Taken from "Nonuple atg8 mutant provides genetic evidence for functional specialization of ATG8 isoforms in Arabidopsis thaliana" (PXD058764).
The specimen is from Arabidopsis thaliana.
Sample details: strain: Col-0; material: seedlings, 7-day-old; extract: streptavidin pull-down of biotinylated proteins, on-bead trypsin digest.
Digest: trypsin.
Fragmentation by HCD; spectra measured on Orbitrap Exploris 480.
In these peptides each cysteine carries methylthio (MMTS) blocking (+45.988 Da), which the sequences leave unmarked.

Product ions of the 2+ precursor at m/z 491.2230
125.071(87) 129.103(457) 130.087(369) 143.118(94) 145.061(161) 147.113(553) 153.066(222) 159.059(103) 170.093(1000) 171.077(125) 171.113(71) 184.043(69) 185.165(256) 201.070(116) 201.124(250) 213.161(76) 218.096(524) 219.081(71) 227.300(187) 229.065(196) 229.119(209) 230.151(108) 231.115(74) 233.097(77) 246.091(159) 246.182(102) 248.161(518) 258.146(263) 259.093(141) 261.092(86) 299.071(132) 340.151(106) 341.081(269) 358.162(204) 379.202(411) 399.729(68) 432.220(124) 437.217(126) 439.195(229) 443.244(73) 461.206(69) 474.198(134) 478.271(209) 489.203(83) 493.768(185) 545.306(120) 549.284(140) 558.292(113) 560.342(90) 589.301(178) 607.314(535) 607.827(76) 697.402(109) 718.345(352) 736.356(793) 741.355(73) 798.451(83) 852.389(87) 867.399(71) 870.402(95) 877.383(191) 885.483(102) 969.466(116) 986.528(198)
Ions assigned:
y1 +K 147.113
y2 +T 248.161
y3 +M 379.202
y4 +V 478.271
y5 +E 607.314
y6 +E 736.356
y7 +M 867.399
b2 +NM 246.091
y1-H2O 129.103
y1-NH3 130.087
y2-H2O 230.151
y5-H2O 589.301
y6-H2O 718.345
b2-NH3 229.065
a2 218.096
internal EEV-H2O 340.151
internal EEV 358.162
internal EVMT 461.206
internal MEEV 489.203
Putative peptide: NMEEVMTK
Assignment confidence: confident
Monoisotopic mass: 980.4307 Da
Cleavages seen: 7 of 7
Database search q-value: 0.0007
Precursor neutral mass: 980.431 Da
Residues whose order the peaks leave open: none